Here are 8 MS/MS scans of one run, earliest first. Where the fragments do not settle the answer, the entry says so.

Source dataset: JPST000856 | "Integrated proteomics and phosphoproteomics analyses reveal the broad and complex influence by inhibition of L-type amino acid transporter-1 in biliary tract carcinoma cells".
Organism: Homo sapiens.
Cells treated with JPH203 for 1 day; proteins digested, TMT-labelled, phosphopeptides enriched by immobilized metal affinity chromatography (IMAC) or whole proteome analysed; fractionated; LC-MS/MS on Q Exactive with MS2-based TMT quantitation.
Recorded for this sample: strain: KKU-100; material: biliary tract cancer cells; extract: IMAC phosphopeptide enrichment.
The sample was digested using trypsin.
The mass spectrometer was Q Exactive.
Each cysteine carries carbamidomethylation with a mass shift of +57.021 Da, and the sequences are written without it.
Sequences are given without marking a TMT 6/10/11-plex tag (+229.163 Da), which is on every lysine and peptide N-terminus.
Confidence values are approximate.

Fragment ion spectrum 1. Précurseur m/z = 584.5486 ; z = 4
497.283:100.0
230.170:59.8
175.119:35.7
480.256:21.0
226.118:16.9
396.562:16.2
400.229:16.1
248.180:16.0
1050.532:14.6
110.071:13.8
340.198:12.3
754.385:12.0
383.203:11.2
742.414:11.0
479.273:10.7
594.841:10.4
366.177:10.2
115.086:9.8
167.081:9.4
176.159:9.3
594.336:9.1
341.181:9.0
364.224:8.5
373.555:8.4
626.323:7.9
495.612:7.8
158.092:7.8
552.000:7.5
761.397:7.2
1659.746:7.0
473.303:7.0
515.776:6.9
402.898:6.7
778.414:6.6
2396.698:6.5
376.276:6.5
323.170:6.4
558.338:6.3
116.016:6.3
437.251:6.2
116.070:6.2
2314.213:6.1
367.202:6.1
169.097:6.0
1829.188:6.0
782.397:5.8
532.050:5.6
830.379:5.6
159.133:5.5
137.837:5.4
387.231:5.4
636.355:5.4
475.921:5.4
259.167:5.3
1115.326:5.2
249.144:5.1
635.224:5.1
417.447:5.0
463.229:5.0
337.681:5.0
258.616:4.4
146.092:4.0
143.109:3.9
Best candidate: RSCQKS(ph)PAQQEPPQR (confidence 0.99)
Peaks accounted for:
ion	m/z
y1-NH3	158.092
internal PA	169.097
y1	175.119
internal PQ	226.118
cleaved tag	230.170
y4(2+)	249.144
internal PPQ	323.170
b5(3+)	373.555
y3-NH3	383.203
y3	400.229
b2	473.303
y4-H2O	479.273
y4-NH3	480.256
y4	497.283
b6-H3PO4(2+)	594.336
b6-H3PO4(2+) M+1	594.841
y5	626.323
b9-H3PO4(2+)	742.414
y6	754.385
b4	761.397
b9-H2O(2+)	782.397
y9	1050.532

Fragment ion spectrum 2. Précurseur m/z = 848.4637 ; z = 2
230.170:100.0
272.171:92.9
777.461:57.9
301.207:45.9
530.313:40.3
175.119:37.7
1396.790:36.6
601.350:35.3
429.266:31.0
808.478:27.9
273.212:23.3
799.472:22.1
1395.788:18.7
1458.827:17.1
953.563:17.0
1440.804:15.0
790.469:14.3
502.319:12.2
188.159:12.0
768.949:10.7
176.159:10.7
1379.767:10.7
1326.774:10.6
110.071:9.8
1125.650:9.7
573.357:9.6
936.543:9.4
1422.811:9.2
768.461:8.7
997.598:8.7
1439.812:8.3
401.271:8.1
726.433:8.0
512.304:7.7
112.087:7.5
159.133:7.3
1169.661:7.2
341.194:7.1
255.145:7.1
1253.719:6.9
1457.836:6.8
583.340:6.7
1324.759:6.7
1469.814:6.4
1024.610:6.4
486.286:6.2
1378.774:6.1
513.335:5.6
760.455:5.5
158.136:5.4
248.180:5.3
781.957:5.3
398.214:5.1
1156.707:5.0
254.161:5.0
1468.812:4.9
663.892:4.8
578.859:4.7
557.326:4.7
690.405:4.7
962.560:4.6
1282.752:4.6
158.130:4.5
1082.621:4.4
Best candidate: AQTAPTKTS(ph)PR (confidence 0.98)
Peaks accounted for:
ion	m/z
imm. R-NH3	112.087
y1	175.119
cleaved tag	230.170
y2-H2O	254.161
y2-NH3	255.145
y2	272.171
a1	273.212
b1	301.207
y3-H3PO4	341.194
a2	401.271
b2	429.266
a3	502.319
b3-H2O	512.304
b3	530.313
a4	573.357
b7(2+)	578.859
b4-H2O	583.340
b4	601.350
b9-H3PO4(2+)	663.892
prec-H3PO4(2+)	799.472
y7-H3PO4	997.598
b7	1156.707
b9-H3PO4	1326.774

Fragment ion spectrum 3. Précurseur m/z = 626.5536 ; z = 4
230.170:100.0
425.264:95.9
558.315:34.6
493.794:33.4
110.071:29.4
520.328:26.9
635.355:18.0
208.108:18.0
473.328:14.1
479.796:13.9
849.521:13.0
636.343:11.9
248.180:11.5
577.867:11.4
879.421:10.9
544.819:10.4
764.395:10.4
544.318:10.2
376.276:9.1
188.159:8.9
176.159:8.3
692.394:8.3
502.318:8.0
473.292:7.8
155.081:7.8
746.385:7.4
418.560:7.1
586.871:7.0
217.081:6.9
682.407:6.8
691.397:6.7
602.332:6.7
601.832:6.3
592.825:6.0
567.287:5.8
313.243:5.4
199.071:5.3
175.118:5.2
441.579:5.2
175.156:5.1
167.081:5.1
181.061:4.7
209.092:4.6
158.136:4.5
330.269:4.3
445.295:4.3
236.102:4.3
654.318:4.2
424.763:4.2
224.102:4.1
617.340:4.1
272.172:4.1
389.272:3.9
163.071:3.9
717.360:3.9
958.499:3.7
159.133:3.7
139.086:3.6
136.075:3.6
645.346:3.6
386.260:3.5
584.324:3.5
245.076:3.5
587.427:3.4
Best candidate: KFDHESS(ph)PGTDEDKSG (confidence 0.70); else KFDHES(ph)SPGTDEDKSG (confidence 0.15); else KFDHESSPGT(ph)DEDKSG (confidence 0.15)
Peaks accounted for for the leading candidate:
ion	m/z
imm. H	110.071
internal PG	155.081
y2	163.071
internal ES-H2O	199.071
internal ES	217.081
cleaved tag	230.170
internal DE	245.076
b3(2+)	425.264
internal KS	445.295
internal DK	473.292
b4(2+)	493.794
y3-H2O	502.318
y3	520.328
b5(2+)	558.315
internal EDK-H2O	584.324
b1	587.427
b6-H2O(2+)	592.825
b6(2+)	601.832
internal EDK	602.332
y4-H2O	617.340
y4	635.355
b7-H3PO4(2+)	636.343
internal DEDK	717.360
y5-H2O	746.385
y5	764.395
b3	849.521
y6	879.421

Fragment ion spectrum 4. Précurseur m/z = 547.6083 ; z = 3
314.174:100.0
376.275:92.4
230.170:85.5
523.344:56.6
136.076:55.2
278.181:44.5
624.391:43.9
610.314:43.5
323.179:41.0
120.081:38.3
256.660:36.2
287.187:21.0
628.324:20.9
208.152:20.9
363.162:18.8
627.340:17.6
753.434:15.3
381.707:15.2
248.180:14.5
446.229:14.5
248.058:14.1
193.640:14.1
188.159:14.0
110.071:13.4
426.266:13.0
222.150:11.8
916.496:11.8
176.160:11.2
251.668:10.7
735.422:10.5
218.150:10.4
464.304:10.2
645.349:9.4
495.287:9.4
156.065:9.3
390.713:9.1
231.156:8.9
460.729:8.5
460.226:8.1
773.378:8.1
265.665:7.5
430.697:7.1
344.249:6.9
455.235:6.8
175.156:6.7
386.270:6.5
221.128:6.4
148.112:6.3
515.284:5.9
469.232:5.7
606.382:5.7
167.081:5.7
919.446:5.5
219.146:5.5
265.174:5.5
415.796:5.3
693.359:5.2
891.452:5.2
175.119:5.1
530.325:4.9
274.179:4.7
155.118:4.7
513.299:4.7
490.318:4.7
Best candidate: RGS(ph)DYETFK (confidence 0.98)
Peaks accounted for:
ion	m/z
imm. F	120.081
imm. Y	136.076
b1(2+)	193.640
b2(2+)	222.150
cleaved tag	230.170
b3-H3PO4(2+)	256.660
b4-H3PO4(2+)	314.174
b4(2+)	363.162
y1	376.275
b1	386.270
b2-NH3	426.266
b6-H3PO4(2+)	460.226
b6-H3PO4(2+) M+1	460.729
y2	523.344
y3-H2O	606.382
y3	624.391
b4-H3PO4	627.340
y4-H2O	735.422
y4	753.434
y5	916.496
b6-H3PO4	919.446

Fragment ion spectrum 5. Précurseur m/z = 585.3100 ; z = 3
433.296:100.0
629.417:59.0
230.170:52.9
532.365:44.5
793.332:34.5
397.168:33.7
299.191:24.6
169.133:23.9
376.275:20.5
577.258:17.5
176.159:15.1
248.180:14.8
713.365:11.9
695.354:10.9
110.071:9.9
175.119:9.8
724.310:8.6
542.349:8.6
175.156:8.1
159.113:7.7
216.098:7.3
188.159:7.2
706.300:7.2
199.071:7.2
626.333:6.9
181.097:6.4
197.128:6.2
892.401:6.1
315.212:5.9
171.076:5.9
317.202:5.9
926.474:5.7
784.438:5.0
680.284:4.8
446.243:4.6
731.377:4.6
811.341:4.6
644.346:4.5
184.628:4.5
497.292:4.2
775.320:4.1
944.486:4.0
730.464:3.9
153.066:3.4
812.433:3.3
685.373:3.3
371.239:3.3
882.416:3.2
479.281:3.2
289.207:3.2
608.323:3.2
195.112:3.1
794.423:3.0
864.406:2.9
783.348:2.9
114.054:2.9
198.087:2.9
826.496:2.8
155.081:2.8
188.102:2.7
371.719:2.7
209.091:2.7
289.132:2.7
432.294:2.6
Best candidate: S(ph)PTESVNTPVGK (confidence 0.98)
Peaks accounted for:
ion	m/z
internal PV-CO	169.133
internal NT-CO	188.102
internal PV	197.128
internal NT-H2O	198.087
internal NT	216.098
cleaved tag	230.170
y4(2+)	315.212
y1	376.275
b1	397.168
y2	433.296
b3-H3PO4	497.292
y3	532.365
b3-H2O	577.258
b4-H3PO4	626.333
y4	629.417
b4-H2O	706.300
b5-H3PO4	713.365
b4	724.310
y5	730.464
a5	783.348
b5-H2O	793.332
b5	811.341
b6-H3PO4	812.433
y6-H2O	826.496
b6-H2O	892.401
b7-H3PO4	926.474

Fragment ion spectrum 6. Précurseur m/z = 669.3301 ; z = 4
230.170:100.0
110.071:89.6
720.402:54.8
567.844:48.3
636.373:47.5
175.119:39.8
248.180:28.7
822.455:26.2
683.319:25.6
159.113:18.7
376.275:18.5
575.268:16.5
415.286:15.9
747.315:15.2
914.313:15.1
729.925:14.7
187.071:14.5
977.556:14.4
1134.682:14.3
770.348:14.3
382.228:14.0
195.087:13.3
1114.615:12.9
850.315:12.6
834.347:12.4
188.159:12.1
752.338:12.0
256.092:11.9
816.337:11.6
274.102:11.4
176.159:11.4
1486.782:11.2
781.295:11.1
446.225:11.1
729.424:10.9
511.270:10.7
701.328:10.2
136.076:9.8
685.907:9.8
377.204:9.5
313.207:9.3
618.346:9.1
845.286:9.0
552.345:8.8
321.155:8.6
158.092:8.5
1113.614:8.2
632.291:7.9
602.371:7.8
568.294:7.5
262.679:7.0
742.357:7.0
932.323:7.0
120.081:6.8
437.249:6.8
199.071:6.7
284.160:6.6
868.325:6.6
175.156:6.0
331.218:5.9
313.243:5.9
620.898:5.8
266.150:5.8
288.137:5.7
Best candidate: M(ox)S(ph)EGDSVGESVHGKPSVVYR (confidence 0.99)
Peaks accounted for:
ion	m/z
imm. H	110.071
imm. Y	136.076
y1-NH3	158.092
y1	175.119
internal EG	187.071
internal HG	195.087
cleaved tag	230.170
internal GES-H2O	256.092
internal PSV-H2O	266.150
internal GES	274.102
internal PSV	284.160
y2-NH3	321.155
b1	377.204
internal GK	415.286
y3	437.249
b2-H3PO4	446.225
internal HGK	552.345
y8(2+)	567.844
b3-H3PO4	575.268
b4-H3PO4	632.291
y9(2+)	636.373
y10(2+)	685.907
y6	720.402
y11(2+)	729.424
y11(2+) M+1	729.925
b5-H3PO4	747.315
b5-CH4SO	781.295
y13(2+)	822.455
b6-H3PO4	834.347
b5	845.286
b6-CH4SO	868.325
b6-H2O	914.313
b6	932.323
y8	1134.682

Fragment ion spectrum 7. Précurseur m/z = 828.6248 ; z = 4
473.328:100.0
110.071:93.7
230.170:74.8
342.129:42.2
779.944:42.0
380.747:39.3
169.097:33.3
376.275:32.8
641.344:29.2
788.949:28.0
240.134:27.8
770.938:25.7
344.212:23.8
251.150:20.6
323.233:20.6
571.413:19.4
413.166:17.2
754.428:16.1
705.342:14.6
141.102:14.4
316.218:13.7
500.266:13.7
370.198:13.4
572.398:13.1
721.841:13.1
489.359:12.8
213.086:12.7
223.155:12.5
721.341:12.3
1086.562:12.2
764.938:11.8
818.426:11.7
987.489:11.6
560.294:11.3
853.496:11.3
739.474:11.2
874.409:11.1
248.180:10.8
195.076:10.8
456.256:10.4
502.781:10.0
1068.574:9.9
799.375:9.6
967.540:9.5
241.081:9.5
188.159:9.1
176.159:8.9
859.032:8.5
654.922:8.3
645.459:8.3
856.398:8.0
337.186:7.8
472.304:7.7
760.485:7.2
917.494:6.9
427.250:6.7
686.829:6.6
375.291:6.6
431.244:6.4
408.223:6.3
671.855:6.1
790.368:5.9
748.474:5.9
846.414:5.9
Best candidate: NM(ox)VDLVNT(ph)HHLHS(ph)SSDDEDDRLK (confidence 0.20); else NM(ox)VDLVNTHHLHS(ph)S(ph)SDDEDDRLK (confidence 0.20); else NM(ox)VDLVNTHHLHSS(ph)S(ph)DDEDDRLK (confidence 0.15); else NM(ox)VDLVNTHHLHS(ph)SS(ph)DDEDDRLK (confidence 0.15); else other (confidence 0.30)
Peaks accounted for for the leading candidate:
ion	m/z
imm. H	110.071
cleaved tag	230.170
a1	316.218
y3(2+)	323.233
b1	344.212
y1	376.275
y4(2+)	380.747
b2-CH4SO	427.250
y2	489.359
y6(2+)	502.781
y7(2+)	560.294
b4-CH4SO	641.344
y3	645.459
b4	705.342
b5-CH4SO	754.428
y4	760.485
b5	818.426
b6-CH4SO	853.496
b6	917.494
b7-CH4SO	967.540

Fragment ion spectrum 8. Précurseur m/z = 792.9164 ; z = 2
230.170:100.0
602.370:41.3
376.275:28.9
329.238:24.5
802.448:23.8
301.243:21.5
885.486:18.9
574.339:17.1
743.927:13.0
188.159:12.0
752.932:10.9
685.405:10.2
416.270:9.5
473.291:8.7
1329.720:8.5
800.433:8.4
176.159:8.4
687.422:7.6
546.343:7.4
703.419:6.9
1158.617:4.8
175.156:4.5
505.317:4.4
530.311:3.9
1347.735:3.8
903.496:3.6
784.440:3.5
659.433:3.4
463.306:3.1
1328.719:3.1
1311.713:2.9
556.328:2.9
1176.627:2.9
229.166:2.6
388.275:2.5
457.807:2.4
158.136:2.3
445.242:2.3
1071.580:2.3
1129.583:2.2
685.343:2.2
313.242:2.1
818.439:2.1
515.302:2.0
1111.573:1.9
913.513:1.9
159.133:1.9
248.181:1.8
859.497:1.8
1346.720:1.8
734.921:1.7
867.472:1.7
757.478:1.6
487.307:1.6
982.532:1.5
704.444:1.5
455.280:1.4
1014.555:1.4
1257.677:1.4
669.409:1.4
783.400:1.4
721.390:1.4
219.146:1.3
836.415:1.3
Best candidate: VSGTLDT(ph)PEK (confidence 0.99)
Peaks accounted for:
ion	m/z
cleaved tag	230.170
a1	301.243
b1	329.238
y1	376.275
a2	388.275
b2	416.270
b3-H2O	455.280
b3	473.291
y2-H2O	487.307
y2	505.317
a4	546.343
b4-H2O	556.328
b4	574.339
y3	602.370
b5-H2O	669.409
y4-H3PO4	685.405
b5	687.422
prec-H3PO4(2+)	743.927
b6-H2O	784.440
y5-H3PO4	800.433
b6	802.448
b7-H3PO4	885.486
y6-H3PO4	913.513
b8-H3PO4	982.532
y7-H3PO4	1014.555
y8-H3PO4	1071.580
b9-H3PO4	1111.573
y9-H3PO4	1158.617